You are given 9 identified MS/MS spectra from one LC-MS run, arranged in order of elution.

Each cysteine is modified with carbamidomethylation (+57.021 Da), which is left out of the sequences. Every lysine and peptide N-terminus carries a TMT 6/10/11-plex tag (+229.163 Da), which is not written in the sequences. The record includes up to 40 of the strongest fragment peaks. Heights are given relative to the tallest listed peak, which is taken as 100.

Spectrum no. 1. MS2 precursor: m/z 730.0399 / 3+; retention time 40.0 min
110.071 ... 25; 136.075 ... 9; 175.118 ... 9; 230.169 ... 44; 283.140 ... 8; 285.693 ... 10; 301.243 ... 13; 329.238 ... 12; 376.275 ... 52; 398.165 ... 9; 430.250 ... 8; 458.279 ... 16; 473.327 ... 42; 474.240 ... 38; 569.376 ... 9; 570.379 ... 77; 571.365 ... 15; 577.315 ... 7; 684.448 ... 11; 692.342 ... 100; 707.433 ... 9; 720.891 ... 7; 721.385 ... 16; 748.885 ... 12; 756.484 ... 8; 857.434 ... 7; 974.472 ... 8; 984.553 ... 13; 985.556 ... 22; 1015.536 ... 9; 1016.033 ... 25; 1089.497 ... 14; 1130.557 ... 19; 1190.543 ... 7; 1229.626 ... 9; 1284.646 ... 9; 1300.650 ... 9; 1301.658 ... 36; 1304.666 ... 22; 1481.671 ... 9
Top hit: AEFDPGQDTYQHPPK (0.99)
Annotation: 110.07 is imm(H), 136.08 is imm(Y), 230.17 is intact tag, 283.14 is PGQ internal, 285.69 is y3++, 376.28 is y1, 398.17 is DPGQ internal, 430.25 is b2, 473.33 is y2, 570.38 is y3, 577.32 is b3, 692.34 is b4, 707.43 is y4, 748.89 is y11++, 974.47 is b7, 1089.50 is b8, 1190.54 is b9, 1481.67 is b11
Likely also present: VEIIANDQGNR (2+, m/z 729.40): 175.12 is y1, 458.28 is b2, 474.24 is y4, 571.37 is b3, 684.45 is b4, 984.55 is b7

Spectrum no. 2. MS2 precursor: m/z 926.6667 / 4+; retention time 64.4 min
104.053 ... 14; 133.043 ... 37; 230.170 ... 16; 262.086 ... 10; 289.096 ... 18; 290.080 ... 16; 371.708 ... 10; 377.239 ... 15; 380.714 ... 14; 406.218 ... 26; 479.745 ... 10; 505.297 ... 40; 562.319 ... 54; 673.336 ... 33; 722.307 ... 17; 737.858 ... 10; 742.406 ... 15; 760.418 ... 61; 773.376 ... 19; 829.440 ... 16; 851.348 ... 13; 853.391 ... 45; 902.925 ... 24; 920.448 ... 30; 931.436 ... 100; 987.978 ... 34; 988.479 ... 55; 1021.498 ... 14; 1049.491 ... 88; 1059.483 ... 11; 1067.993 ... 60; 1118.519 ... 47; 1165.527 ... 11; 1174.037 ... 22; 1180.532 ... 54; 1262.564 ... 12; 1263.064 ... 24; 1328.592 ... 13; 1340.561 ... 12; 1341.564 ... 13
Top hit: FQGPTCEMCQTCLGVCAEHKECVQCR (0.99)
Annotation: 104.05 is imm(M), 133.04 is imm(C(cam)), 230.17 is intact tag, 262.09 is TC internal, 289.10 is CQ internal, 290.08 is CE internal, 377.24 is b1, 505.30 is b2, 562.32 is b3, 673.34 is y8++, 722.31 is y5, 737.86 is y9++, 742.41 is b5-H2O, 760.42 is b5, 773.38 is y10++, 851.35 is y6, 853.39 is y11++, 902.93 is y12++, 920.45 is b6, 931.44 is y13++, 987.98 is y14++, 988.48 is y14++ M+1, 1021.50 is a7, 1049.49 is b7, 1059.48 is y15-NH3++, 1067.99 is y15++, 1118.52 is y16++, 1174.04 is y17-NH3++, 1180.53 is b8, 1262.56 is y18++, 1263.06 is y18++ M+1, 1340.56 is b9, 1341.56 is b9 M+1

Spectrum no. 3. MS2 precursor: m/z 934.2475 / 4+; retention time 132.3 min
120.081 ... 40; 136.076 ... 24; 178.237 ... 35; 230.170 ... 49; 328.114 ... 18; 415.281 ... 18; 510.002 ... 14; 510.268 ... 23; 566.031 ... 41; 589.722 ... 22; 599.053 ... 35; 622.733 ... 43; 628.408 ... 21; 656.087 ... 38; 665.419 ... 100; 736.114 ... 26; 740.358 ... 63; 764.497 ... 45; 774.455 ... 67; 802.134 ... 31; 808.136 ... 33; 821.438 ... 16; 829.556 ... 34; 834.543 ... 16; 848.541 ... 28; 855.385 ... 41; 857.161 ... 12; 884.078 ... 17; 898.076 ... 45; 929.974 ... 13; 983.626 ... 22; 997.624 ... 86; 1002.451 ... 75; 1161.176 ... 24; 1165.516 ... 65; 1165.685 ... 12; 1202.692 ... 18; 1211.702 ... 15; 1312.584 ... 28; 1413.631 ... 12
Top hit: EIKPPFKPAVAQPDDTFYFDTEFTSR (0.99)
Annotation: 120.08 is imm(F), 136.08 is imm(Y), 230.17 is intact tag, 328.11 is PDD internal, 415.28 is b3++, 510.00 is b7+++, 510.27 is y4, 566.03 is b9+++, 599.05 is b10+++, 622.73 is b11+++, 665.42 is b12+++, 736.11 is b14+++, 740.36 is y6, 764.50 is b7++, 774.46 is b15+++, 808.14 is b16+++, 829.56 is b3, 848.54 is b9++, 855.39 is y7, 857.16 is b17+++, 898.08 is b10++, 997.62 is b12++, 1002.45 is y8, 1161.18 is b15++, 1165.52 is y9, 1202.69 is b16-H2O++, 1211.70 is b16++, 1312.58 is y10, 1413.63 is y11

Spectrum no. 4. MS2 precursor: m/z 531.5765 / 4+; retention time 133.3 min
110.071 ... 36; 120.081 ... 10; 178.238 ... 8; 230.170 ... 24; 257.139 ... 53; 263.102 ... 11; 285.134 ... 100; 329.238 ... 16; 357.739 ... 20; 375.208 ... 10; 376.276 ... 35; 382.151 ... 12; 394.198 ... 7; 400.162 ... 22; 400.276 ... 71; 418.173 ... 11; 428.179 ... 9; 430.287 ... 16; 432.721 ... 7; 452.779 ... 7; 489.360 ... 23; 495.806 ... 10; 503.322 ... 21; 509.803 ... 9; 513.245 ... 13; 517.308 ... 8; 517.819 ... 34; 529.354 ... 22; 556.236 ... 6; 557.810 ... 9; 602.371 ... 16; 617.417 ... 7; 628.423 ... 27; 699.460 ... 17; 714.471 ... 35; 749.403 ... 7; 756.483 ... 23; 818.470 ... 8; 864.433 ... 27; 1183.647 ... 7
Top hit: VTVVAGPSQDIIPQLK (0.99)
Annotation: 230.17 is intact tag, 329.24 is b1, 357.74 is y4++, 376.28 is y1, 428.18 is PSQD internal, 430.29 is b2, 489.36 is y2, 529.35 is b3, 617.42 is y3, 628.42 is b4, 699.46 is b5, 714.47 is y4, 756.48 is b6, 1183.65 is b10

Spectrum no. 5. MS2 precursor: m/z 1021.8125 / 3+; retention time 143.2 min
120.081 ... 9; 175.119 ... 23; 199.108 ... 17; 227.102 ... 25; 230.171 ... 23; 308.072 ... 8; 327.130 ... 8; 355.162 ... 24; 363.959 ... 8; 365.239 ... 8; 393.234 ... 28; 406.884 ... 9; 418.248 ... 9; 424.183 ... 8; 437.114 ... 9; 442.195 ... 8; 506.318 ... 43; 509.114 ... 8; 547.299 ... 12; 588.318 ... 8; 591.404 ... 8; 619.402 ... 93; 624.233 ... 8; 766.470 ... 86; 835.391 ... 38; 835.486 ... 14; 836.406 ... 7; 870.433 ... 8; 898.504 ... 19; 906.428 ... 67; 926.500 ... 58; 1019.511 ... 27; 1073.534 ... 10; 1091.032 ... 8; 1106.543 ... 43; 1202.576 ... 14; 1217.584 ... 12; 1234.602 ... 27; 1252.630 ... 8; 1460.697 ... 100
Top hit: YLLFCM(+15.99)ENSAEPEQSLACQCLVR (0.99)
Annotation: 120.08 is imm(F), 175.12 is y1, 199.11 is EP-CO internal, 227.10 is EP internal, 230.17 is intact tag, 308.07 is CM(+15.99) internal, 355.16 is PEQ internal, 365.24 is a1, 393.23 is b1, 437.11 is CM(+15.99)E internal, 442.20 is PEQS internal, 506.32 is b2, 547.30 is y4, 591.40 is a3, 619.40 is b3, 766.47 is b4, 835.39 is y6, 898.50 is a5, 906.43 is y7, 926.50 is b5, 1019.51 is y8, 1073.53 is b6, 1106.54 is y9, 1202.58 is b7, 1217.58 is y10-NH3, 1234.60 is y10, 1252.63 is b8-CH4SO, 1460.70 is y12

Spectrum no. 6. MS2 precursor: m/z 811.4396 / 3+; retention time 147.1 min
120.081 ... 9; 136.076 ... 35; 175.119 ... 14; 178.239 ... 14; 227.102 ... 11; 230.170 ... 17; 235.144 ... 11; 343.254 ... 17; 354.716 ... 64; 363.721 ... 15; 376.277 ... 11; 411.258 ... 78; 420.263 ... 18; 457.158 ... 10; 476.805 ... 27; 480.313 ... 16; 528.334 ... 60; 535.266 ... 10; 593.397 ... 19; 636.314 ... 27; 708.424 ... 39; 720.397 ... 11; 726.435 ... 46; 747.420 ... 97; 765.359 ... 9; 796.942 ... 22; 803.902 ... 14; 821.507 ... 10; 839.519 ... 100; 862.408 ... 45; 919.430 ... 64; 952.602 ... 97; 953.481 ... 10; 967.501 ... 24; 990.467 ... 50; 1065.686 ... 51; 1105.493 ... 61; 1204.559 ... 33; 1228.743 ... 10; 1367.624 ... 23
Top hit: IGQPTLLLYVDAGPETMTQR (0.99)
Annotation: 136.08 is imm(Y), 175.12 is y1, 227.10 is PE internal, 230.17 is intact tag, 343.25 is b1, 528.33 is b3, 535.27 is y4, 636.31 is y5, 708.42 is b5-H2O, 726.44 is b5, 765.36 is y6, 821.51 is b6-H2O, 839.52 is b6, 862.41 is y7, 919.43 is y8, 952.60 is b7, 990.47 is y9, 1065.69 is b8, 1105.49 is y10, 1204.56 is y11, 1228.74 is b9, 1367.62 is y12

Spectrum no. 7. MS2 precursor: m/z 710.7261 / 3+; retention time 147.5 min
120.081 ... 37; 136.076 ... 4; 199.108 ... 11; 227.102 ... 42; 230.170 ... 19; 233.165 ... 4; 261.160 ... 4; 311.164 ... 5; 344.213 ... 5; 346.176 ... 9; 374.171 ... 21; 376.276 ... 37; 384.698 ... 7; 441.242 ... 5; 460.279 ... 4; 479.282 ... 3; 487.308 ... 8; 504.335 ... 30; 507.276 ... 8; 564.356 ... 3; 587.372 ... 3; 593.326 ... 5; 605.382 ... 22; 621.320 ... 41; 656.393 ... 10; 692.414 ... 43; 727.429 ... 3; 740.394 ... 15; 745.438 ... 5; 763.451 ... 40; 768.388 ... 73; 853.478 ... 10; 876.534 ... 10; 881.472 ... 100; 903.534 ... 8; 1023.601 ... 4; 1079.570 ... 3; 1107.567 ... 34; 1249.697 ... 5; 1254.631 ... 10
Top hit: NYNFLPEFLASTQK (0.99)
Annotation: 120.08 is imm(F), 136.08 is imm(Y), 199.11 is PE-CO internal, 227.10 is PE internal, 230.17 is intact tag, 233.17 is FL-CO internal, 261.16 is FL internal, 344.21 is b1, 374.17 is PEF internal, 376.28 is y1, 479.28 is a2, 487.31 is y2-NH3, 504.34 is y2, 507.28 is b2, 587.37 is y3-H2O, 593.33 is a3, 605.38 is y3, 621.32 is b3, 692.41 is y4, 740.39 is a4, 745.44 is y5-H2O, 763.45 is y5, 768.39 is b4, 853.48 is a5, 876.53 is y6, 881.47 is b5, 1023.60 is y7, 1079.57 is a7, 1107.57 is b7, 1249.70 is y9, 1254.63 is b8

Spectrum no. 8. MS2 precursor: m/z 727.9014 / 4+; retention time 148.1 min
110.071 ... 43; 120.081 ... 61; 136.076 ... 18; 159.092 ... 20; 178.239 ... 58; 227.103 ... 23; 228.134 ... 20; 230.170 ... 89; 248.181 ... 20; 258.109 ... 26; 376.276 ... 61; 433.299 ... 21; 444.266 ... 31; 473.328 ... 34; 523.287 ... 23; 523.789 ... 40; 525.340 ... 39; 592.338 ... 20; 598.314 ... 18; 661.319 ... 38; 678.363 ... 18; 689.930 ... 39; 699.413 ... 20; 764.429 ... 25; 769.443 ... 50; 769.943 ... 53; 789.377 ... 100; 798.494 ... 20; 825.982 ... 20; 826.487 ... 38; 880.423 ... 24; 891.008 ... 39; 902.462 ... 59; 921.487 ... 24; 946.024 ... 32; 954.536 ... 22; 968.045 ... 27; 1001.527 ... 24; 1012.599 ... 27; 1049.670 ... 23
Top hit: NMADQIVQEICSQIQSTKK (0.90)
Annotation: 230.17 is intact tag, 376.28 is y1, 525.34 is y5++, 661.32 is b4, 769.44 is y9++, 769.94 is y9++ M+1, 789.38 is b5, 825.98 is y10++, 826.49 is y10++ M+1, 902.46 is b6, 946.02 is y12-NH3++, 954.54 is y12++, 1001.53 is b7, 1049.67 is y5

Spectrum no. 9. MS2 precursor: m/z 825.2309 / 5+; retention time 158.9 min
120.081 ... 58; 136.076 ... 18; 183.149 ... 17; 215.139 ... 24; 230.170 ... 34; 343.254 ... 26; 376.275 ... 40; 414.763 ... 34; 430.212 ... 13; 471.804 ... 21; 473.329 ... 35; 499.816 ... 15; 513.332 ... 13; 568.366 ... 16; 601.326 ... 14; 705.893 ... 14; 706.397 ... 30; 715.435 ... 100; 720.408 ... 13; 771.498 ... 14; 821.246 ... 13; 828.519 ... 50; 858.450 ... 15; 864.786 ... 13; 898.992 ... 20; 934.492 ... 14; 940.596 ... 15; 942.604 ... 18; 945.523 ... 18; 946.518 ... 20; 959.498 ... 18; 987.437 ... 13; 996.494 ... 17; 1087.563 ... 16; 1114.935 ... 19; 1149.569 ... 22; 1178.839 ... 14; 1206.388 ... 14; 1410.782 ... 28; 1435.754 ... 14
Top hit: LPGAFILGAGAGPFQTVGFNCEFMPIIQTESEHK (0.90)
Annotation: 120.08 is imm(F), 230.17 is intact tag, 343.25 is b1, 376.28 is y1, 513.33 is y2, 568.37 is b4, 705.89 is y10++, 715.44 is b5, 828.52 is b6, 858.45 is y5, 959.50 is y6, 1087.56 is y7, 1410.78 is y10

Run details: The sample analysed here came from Felis catus. The sample: material: kidney medulla. The proteins were cleaved with trypsin. Which instrument? Orbitrap Fusion Lumos.